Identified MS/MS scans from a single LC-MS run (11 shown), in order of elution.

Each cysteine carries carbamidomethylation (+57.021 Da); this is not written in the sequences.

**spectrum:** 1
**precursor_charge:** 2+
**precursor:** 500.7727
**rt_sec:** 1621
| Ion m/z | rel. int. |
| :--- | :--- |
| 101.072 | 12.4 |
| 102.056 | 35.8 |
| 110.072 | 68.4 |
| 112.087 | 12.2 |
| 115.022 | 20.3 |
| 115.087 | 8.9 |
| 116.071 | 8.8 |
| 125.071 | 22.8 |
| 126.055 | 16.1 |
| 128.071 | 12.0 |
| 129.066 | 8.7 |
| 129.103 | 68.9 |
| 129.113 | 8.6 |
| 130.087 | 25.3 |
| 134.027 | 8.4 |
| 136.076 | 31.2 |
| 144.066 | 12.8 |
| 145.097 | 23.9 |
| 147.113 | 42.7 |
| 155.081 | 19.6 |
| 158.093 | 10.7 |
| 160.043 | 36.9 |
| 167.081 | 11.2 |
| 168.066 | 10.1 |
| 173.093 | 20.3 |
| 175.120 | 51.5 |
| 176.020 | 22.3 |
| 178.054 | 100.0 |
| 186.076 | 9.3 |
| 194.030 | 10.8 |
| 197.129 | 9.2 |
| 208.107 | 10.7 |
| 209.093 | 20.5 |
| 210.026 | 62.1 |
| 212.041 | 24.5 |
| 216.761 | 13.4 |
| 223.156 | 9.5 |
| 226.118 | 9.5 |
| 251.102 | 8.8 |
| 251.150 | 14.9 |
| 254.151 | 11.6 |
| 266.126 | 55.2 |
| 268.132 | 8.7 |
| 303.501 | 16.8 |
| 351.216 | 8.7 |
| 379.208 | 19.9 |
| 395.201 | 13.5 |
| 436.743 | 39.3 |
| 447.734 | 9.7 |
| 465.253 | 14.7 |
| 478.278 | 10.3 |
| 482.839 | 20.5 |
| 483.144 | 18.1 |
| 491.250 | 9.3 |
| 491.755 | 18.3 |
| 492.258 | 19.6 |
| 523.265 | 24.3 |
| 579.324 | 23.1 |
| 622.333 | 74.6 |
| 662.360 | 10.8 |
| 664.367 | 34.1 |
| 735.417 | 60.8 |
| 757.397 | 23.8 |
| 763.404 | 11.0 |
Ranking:
1. AGHLVQYGR [secure]
Modifications: none; Chemical formula: C44H69N15O12; Theoretical neutral mass: 999.5250 Da; Stretches of unproven order: Y7-G8
Annotation: [(101.072, "a2"), (110.072, "imm H"), (112.087, "imm R-NH3"), (129.066, "b2"), (129.113, "imm R"), (136.076, "imm Y"), (158.093, "y1-NH3"), (175.120, "y1"), (266.126, "b3"), (351.216, "a4"), (379.208, "b4"), (395.201, "y3"), (436.743, "y7²⁺"), (465.253, "y8²⁺"), (478.278, "b5"), (492.258, "parent-NH3²⁺"), (523.265, "y4"), (622.333, "y5"), (735.417, "y6")]

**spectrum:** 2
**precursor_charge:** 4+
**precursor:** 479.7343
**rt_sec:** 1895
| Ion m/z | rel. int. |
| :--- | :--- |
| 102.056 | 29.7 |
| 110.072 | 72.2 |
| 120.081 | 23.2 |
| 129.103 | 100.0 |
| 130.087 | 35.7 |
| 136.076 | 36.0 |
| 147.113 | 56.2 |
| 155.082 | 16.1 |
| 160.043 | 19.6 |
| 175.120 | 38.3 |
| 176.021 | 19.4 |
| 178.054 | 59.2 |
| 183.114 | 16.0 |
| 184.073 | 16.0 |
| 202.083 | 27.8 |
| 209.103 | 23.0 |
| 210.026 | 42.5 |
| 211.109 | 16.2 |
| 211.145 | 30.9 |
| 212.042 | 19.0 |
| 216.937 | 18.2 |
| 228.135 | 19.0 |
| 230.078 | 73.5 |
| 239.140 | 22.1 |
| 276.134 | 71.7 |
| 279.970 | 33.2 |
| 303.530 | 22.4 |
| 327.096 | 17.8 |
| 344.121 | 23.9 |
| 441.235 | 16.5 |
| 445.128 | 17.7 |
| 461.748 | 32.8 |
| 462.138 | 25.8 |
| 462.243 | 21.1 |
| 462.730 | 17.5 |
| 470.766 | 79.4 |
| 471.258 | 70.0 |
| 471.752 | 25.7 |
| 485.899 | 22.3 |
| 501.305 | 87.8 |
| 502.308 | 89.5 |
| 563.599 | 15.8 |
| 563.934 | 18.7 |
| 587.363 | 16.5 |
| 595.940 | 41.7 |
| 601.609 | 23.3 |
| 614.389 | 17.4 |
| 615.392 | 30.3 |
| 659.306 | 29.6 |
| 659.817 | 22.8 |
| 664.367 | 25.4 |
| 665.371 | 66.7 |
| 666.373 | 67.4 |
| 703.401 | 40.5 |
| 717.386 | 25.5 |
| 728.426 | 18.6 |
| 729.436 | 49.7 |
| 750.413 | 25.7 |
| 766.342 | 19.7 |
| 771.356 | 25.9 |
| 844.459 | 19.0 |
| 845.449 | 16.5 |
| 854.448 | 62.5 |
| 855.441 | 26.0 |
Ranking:
1. LNFSHGDYEEHGNRIK [probable]
Modifications: none; Chemical formula: C83H122N26O27; Theoretical neutral mass: 1914.8973 Da; Stretches of unproven order: F3-S4, G6-D7, Y8-H11, G12-I15
Annotation: [(102.056, "imm E"), (110.072, "imm H"), (120.081, "imm F"), (129.103, "y1-H2O"), (130.087, "y1-NH3"), (136.076, "imm Y"), (147.113, "y1"), (211.109, "b2-NH3"), (228.135, "b2"), (462.243, "b4"), (563.599, "y14³⁺"), (563.934, "y14³⁺ M+1"), (587.363, "y5"), (601.609, "y15³⁺"), (659.306, "y11²⁺"), (771.356, "b7")]

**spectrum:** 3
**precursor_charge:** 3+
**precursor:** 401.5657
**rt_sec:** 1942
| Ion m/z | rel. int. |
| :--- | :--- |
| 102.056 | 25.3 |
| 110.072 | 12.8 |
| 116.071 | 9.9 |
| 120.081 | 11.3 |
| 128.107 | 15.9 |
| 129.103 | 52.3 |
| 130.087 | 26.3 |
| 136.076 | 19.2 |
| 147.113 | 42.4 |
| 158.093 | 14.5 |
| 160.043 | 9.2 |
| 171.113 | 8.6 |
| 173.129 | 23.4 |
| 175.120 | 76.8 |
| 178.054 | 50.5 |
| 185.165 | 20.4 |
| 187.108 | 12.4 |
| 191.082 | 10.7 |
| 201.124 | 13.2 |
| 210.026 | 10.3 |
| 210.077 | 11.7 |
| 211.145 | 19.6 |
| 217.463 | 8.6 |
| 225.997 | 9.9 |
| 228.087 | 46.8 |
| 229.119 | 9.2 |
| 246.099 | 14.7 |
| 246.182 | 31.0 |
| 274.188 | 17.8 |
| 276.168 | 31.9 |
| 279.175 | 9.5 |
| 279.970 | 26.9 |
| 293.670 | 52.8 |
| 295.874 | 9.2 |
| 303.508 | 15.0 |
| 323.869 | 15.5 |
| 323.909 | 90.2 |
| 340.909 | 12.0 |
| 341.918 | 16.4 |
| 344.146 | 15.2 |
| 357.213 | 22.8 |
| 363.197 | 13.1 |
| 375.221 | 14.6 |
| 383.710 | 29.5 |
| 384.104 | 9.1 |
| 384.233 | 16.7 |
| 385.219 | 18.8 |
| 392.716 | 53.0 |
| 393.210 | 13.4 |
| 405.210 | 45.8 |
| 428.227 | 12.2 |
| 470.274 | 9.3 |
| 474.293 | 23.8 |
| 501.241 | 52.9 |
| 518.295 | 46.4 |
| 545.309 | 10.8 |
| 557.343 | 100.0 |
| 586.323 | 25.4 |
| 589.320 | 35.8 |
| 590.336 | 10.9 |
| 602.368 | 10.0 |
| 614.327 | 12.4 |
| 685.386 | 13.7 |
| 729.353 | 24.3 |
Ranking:
1. KLESAGVIETR [secure]
Modifications: none; Chemical formula: C51H91N15O18; Theoretical neutral mass: 1201.6667 Da; Stretches of unproven order: K1-G6
Annotation: [(102.056, "imm E"), (158.093, "y1-NH3"), (175.120, "y1"), (276.168, "y2"), (405.210, "y3"), (518.295, "y4"), (586.323, "b6"), (685.386, "b7")]

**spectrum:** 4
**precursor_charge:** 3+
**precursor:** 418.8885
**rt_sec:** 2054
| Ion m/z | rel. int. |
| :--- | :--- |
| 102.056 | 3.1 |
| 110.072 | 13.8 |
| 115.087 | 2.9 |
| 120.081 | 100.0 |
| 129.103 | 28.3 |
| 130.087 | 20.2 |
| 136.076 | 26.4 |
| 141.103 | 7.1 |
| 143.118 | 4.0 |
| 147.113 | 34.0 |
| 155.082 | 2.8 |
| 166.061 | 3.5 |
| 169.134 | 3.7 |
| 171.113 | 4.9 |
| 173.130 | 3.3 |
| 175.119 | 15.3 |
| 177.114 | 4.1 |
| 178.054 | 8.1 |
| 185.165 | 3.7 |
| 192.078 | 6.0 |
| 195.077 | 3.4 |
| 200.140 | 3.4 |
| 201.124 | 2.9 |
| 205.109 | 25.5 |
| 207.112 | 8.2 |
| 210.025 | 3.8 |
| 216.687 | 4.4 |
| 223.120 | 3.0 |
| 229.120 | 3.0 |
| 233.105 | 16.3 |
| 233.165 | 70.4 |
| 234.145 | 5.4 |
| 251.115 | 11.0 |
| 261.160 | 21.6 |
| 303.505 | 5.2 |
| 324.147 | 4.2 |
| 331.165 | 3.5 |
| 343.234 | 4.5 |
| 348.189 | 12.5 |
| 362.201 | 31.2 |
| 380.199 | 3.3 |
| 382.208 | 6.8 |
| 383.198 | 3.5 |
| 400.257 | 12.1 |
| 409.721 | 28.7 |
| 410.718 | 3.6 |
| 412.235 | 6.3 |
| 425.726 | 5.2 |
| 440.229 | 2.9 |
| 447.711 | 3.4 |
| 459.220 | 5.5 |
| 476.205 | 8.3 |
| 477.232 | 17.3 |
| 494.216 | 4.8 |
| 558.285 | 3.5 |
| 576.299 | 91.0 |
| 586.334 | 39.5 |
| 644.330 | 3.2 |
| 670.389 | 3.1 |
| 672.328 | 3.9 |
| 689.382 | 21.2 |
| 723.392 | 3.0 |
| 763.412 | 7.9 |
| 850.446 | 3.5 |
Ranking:
1. YAGLSPAEYRK [probable]
Modifications: none; Chemical formula: C57H87N15O17; Theoretical neutral mass: 1253.6404 Da; Stretches of unproven order: Y1-L4, P6-R10
Annotation: [(102.056, "imm E"), (129.103, "y1-H2O"), (130.087, "y1-NH3"), (136.076, "imm Y"), (147.113, "y1"), (207.112, "a2"), (382.208, "y6²⁺"), (425.726, "y7²⁺"), (763.412, "y6"), (850.446, "y7")]

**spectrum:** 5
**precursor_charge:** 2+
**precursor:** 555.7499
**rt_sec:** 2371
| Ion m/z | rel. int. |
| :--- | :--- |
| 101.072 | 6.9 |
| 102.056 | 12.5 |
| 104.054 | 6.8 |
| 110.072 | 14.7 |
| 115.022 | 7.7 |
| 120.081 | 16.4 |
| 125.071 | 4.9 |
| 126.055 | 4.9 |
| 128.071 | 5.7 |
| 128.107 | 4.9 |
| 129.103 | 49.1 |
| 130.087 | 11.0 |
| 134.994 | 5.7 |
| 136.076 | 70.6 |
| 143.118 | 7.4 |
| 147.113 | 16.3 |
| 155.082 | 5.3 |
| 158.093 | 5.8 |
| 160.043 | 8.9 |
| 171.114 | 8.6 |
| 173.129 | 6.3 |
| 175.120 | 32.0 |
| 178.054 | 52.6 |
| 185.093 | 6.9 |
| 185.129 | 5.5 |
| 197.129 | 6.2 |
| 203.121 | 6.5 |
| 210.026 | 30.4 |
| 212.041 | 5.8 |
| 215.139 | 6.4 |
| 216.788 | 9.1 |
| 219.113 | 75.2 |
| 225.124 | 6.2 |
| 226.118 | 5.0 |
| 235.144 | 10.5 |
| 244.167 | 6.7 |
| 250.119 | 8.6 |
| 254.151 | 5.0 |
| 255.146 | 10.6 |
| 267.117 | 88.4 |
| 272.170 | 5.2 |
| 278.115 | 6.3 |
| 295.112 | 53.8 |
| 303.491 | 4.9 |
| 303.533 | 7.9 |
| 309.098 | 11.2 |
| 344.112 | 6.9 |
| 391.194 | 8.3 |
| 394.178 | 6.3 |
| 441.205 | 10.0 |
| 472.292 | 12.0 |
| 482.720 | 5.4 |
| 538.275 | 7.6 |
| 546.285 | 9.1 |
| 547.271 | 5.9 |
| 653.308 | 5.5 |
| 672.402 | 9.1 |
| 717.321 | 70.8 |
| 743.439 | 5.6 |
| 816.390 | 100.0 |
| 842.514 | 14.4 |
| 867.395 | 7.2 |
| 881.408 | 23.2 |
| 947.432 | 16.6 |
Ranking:
1. YMVYYSER [secure]
Modifications: none; Chemical formula: C51H71N11O15S; Theoretical neutral mass: 1109.4852 Da; Stretches of unproven order: S6-E7
Annotation: [(102.056, "imm E"), (104.054, "imm M"), (136.076, "imm Y"), (158.093, "y1-NH3"), (175.120, "y1"), (267.117, "a2"), (295.112, "b2"), (391.194, "y3"), (394.178, "b3"), (717.321, "y5"), (816.390, "y6"), (947.432, "y7")]

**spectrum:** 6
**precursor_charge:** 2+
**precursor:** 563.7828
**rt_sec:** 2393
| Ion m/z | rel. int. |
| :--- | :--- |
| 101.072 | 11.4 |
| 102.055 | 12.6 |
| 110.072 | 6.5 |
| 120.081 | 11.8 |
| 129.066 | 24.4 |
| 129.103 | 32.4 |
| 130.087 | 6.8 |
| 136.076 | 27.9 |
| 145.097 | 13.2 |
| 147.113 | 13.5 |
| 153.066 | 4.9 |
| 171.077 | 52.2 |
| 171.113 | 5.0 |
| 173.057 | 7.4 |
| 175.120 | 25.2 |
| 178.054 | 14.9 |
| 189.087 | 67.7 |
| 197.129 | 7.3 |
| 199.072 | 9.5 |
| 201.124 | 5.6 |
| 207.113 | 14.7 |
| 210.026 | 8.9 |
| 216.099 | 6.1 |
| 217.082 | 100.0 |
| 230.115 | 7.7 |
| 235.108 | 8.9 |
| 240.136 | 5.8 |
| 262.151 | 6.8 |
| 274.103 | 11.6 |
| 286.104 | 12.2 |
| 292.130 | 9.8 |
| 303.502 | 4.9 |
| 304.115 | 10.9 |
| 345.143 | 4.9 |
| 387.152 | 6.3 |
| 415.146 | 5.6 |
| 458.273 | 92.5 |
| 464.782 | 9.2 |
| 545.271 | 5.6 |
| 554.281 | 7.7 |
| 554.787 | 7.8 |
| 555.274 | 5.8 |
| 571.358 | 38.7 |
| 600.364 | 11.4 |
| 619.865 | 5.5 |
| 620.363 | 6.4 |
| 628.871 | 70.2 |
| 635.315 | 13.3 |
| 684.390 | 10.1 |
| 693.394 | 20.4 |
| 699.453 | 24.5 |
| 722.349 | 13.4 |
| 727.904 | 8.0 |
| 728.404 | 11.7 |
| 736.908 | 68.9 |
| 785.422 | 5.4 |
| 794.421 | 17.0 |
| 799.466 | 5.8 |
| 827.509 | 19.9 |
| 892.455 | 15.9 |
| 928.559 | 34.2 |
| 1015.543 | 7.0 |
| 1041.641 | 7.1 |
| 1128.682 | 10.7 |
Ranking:
1. YAGLSPAEYR [probable]
Modifications: none; Chemical formula: C51H75N13O16; Theoretical neutral mass: 1125.5455 Da; Stretches of unproven order: Y1-A2, P6-Y9
Annotation: [(102.055, "imm E"), (136.076, "imm Y"), (175.120, "y1"), (207.113, "a2"), (235.108, "b2"), (292.130, "b3"), (635.315, "y5"), (722.349, "y6"), (892.455, "y8")]

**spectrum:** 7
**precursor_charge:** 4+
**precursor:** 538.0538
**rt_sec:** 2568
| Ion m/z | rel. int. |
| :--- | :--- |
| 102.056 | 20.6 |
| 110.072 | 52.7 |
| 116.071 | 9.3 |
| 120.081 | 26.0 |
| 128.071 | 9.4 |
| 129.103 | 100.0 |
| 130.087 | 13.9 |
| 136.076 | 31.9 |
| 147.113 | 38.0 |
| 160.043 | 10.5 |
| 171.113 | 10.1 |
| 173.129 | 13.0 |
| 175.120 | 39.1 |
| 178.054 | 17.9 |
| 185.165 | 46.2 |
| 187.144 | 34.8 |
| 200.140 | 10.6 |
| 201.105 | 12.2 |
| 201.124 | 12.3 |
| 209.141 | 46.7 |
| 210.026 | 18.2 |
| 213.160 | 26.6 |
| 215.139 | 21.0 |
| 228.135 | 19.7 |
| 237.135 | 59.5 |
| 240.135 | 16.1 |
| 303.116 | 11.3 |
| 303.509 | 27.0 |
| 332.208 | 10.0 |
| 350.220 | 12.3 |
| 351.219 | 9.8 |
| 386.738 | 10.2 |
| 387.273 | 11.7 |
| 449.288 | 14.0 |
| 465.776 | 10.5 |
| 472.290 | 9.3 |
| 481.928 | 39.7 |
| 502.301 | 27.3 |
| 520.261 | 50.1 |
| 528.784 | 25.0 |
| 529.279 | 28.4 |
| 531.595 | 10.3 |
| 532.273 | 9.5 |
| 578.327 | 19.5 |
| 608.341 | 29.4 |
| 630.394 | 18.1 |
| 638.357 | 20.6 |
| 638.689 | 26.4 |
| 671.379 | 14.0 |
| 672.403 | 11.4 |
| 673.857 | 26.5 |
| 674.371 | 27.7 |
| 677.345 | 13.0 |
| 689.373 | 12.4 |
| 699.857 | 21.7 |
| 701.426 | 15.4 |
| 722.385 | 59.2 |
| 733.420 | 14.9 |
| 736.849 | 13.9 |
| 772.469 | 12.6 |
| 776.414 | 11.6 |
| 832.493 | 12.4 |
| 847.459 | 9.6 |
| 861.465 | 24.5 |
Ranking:
1. HVLVEKPMGLDSAAAKDIVR [secure]
Modifications: none; Chemical formula: C94H161N27O28S; Theoretical neutral mass: 2148.1725 Da; Stretches of unproven order: G9-D11, S12-A13, I18-V19
Annotation: [(102.056, "imm E"), (110.072, "imm H"), (175.120, "y1"), (209.141, "a2"), (237.135, "b2"), (332.208, "b3-H2O"), (350.220, "b3"), (351.219, "y6²⁺"), (386.738, "y7²⁺"), (387.273, "y3"), (449.288, "b4"), (465.776, "y9²⁺"), (481.928, "y14³⁺"), (502.301, "y4"), (578.327, "b5"), (608.341, "y12²⁺"), (630.394, "y5"), (638.357, "y18³⁺"), (638.689, "y18³⁺ M+1"), (671.379, "y19³⁺"), (673.857, "y13²⁺"), (689.373, "b13²⁺"), (701.426, "y6"), (722.385, "y14²⁺"), (772.469, "y7")]

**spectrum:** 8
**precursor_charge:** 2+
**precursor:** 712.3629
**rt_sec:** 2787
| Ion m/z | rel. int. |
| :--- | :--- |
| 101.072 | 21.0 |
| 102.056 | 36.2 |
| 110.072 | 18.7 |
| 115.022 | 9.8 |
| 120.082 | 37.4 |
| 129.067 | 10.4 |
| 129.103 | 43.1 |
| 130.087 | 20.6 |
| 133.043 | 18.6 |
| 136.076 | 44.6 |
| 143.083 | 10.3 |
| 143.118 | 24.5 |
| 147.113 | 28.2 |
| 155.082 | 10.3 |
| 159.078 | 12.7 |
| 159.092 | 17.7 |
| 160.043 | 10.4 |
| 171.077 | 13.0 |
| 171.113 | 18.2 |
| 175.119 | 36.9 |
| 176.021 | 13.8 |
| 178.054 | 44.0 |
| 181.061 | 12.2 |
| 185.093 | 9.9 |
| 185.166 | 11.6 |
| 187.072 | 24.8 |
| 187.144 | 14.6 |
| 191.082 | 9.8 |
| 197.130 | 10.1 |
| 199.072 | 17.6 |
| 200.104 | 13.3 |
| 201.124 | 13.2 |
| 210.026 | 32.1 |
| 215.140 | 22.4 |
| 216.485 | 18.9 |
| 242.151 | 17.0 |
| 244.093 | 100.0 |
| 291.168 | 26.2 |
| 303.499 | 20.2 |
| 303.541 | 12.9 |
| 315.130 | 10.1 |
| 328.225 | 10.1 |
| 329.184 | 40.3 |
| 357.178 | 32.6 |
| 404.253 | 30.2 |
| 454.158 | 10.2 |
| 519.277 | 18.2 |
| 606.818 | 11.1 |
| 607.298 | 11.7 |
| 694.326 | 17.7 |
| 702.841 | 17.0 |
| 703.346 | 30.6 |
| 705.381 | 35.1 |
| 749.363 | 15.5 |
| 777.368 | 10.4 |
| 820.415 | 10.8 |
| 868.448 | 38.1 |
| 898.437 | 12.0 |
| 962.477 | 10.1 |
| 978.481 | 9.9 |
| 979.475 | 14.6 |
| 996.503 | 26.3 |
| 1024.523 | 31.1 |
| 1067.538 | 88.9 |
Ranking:
1. DAGIAQYSVDIGSK [secure]
Modifications: none; Chemical formula: C61H98N16O23; Theoretical neutral mass: 1422.6991 Da; Stretches of unproven order: D1-A2, S8-V9, G12-S13
Annotation: [(101.072, "imm Q"), (129.067, "int. AG"), (129.103, "y1-H2O"), (130.087, "y1-NH3"), (136.076, "imm Y"), (143.118, "int. GI-CO"), (147.113, "y1"), (159.078, "a2"), (171.113, "int. GI"), (187.072, "b2"), (200.104, "int. AQ"), (242.151, "int. AGI"), (244.093, "b3"), (291.168, "y3"), (329.184, "a4"), (357.178, "b4"), (404.253, "y4"), (519.277, "y5"), (703.346, "parent-H2O²⁺"), (705.381, "y7"), (868.448, "y8"), (979.475, "y9-NH3"), (996.503, "y9"), (1067.538, "y10")]

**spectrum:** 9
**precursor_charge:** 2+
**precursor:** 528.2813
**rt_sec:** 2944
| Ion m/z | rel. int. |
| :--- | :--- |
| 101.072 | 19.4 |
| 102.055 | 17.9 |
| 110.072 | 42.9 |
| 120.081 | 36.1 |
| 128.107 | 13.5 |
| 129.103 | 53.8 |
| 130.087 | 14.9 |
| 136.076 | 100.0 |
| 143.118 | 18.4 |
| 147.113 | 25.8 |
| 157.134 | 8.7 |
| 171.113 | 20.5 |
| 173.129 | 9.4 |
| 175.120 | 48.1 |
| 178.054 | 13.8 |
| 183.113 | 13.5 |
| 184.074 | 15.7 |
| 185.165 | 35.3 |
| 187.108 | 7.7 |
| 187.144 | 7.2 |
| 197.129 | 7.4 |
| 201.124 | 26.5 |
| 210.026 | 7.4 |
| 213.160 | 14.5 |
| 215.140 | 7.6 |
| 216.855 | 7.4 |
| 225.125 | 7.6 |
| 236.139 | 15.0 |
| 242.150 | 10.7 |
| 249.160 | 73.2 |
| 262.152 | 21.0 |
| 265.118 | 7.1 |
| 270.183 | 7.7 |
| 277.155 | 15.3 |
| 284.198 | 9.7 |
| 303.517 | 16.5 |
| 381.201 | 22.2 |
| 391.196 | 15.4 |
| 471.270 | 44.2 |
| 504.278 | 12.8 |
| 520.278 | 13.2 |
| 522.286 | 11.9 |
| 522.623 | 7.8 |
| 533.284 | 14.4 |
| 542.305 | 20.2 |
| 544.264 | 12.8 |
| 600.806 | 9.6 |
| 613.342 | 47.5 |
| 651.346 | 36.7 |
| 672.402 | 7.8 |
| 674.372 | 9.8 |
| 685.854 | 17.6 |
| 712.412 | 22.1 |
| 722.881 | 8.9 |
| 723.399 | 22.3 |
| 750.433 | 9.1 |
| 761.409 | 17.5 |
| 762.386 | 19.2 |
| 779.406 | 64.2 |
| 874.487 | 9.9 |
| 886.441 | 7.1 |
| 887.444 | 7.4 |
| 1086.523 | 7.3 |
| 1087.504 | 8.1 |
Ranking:
1. YIQFLESR [secure]
Modifications: none; Chemical formula: C49H74N12O14; Theoretical neutral mass: 1054.5447 Da; Stretches of unproven order: Y1-I2
Annotation: [(101.072, "imm Q"), (102.055, "imm E"), (120.081, "imm F"), (136.076, "imm Y"), (175.120, "y1"), (249.160, "a2"), (262.152, "y2"), (277.155, "b2"), (381.201, "y6-H2O²⁺"), (391.196, "y3"), (504.278, "y4"), (651.346, "y5"), (762.386, "y6-NH3"), (779.406, "y6"), (874.487, "y7-H2O")]

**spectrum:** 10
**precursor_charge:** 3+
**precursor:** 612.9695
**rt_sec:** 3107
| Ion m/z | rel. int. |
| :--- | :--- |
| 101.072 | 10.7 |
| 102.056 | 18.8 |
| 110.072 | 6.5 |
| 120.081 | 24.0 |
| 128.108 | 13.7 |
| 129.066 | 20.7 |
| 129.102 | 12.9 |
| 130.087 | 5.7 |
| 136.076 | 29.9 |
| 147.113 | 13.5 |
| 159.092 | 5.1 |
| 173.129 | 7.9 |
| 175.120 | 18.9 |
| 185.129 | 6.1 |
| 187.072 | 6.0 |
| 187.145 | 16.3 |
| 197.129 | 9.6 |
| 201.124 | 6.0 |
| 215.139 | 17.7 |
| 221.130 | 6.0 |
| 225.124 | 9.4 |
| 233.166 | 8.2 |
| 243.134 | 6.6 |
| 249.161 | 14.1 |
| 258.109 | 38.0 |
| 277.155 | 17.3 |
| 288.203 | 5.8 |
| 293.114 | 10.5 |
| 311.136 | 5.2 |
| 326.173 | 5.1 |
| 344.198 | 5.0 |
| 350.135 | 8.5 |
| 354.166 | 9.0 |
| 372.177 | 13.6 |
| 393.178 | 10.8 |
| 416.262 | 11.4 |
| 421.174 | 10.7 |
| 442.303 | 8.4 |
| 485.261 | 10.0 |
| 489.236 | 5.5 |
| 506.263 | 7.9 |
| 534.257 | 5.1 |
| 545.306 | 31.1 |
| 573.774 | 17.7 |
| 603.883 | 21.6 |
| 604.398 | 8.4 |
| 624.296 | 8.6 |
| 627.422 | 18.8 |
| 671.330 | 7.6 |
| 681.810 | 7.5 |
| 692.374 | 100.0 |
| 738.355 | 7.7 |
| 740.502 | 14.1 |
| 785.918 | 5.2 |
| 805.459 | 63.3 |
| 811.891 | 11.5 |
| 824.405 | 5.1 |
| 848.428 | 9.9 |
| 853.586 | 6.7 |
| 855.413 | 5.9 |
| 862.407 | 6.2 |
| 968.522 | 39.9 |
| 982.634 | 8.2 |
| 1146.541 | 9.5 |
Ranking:
1. ITFLDTPGHEAFTTMR [secure]
Modifications: none; Chemical formula: C82H125N21O25S; Theoretical neutral mass: 1835.8876 Da; Stretches of unproven order: P7-H9, E10-M15
Annotation: [(102.056, "imm E"), (110.072, "imm H"), (120.081, "imm F"), (175.120, "y1"), (187.145, "a2"), (197.129, "b2-H2O"), (215.139, "b2"), (344.198, "b3-H2O"), (573.774, "y10²⁺"), (624.296, "y11²⁺"), (681.810, "y12²⁺"), (738.355, "y13²⁺"), (811.891, "y14²⁺"), (855.413, "y7"), (862.407, "y15²⁺"), (1146.541, "y10")]
Probable co-eluting peptide: AGEYLFEQIR [z=2] - b2 129.066, b3 258.109, y2 288.203, y3 416.262, b4 421.174, b5 534.257, y4 545.306, y5 692.374, y6 805.459, y7 968.522

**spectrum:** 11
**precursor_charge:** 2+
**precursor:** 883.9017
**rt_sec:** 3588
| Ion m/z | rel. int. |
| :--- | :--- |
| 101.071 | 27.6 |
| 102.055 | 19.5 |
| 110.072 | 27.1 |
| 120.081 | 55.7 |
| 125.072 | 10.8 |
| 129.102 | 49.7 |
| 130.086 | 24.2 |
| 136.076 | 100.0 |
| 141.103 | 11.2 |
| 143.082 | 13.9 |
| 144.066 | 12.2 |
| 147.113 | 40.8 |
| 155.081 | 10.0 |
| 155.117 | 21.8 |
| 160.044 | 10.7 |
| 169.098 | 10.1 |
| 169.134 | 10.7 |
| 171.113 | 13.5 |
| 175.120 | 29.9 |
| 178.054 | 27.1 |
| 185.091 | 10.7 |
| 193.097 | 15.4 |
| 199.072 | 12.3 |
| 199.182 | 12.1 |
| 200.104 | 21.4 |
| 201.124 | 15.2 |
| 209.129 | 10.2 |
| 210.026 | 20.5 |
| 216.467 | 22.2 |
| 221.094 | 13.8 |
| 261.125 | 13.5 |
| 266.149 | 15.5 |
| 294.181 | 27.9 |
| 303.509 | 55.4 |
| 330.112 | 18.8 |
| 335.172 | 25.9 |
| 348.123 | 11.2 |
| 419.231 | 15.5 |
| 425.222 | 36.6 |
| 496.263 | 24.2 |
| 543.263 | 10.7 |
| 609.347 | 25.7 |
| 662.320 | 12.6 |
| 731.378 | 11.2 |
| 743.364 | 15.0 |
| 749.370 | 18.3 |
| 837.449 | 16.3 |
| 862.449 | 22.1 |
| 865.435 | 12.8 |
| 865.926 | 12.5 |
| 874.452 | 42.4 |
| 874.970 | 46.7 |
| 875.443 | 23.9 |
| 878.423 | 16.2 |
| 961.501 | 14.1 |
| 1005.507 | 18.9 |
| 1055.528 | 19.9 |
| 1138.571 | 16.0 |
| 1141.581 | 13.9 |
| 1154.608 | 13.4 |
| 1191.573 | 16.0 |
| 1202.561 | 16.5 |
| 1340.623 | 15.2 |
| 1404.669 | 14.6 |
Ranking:
1. AAGYSDM(+15.99)AM(+15.99)EVLAMFK [secure]
Modifications: oxidation on M7 and oxidation on M9; Chemical formula: C76H119N17O25S3; Theoretical neutral mass: 1765.7725 Da; Stretches of unproven order: Y4-D6, A8-M9, E10-V11
Annotation: [(102.055, "imm E"), (120.081, "imm F"), (125.072, "b2-H2O"), (129.102, "y1-H2O"), (130.086, "y1-NH3"), (136.076, "imm Y"), (143.082, "b2"), (147.113, "y1"), (200.104, "b3"), (294.181, "y2"), (330.112, "int. AM(+15.99)E-H2O"), (348.123, "int. AM(+15.99)E"), (425.222, "y3"), (496.263, "y4"), (609.347, "y5"), (837.449, "y7"), (1055.528, "y9"), (1138.571, "y10-CH4SO"), (1202.561, "y10"), (1340.623, "y12-CH4SO")]

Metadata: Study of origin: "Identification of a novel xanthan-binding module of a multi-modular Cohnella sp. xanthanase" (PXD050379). The sample originates from Cohnella sp. Sample conditions: strain: 56 VKM B-36720; genome: JAZDQE000000000; material: culture supernatant (secretome); extract: in-gel tryptic digest. Proteins were proteolysed with trypsin. How were the spectra acquired? On Q Exactive HF, using HCD.